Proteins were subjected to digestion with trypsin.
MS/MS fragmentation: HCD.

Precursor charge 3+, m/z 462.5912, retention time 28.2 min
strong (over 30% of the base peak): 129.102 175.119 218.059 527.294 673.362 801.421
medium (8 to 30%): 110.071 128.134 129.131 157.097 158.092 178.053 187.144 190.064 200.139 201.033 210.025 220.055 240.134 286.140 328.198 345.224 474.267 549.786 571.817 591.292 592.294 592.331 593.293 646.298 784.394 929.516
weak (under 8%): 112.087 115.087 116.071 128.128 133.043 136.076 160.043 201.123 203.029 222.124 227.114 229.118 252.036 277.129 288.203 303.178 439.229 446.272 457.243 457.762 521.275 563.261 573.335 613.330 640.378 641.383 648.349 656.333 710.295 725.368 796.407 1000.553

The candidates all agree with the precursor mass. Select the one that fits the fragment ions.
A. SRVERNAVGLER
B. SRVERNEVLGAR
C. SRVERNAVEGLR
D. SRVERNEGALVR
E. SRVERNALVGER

The answer is C, SRVERNAVEGLR. Matched ions (b and y): 5 for A, 4 for B, 9 for C, 3 for D and 4 for E.

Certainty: 99%
Matched peaks: 175.119 (y1); 288.203 (y2); 345.224 (y3); 474.267 (y4); 573.335 (y5); 457.762 (y8++); 571.817 (y10++); 521.275 (b9++); 549.786 (b10++); 158.092 (y1-NH3); 328.198 (y3-NH3); 457.243 (y4-NH3); 227.114 (b2-NH3); 725.368 (b6-NH3); 796.407 (b7-NH3); 112.087 (imm. R-NH3)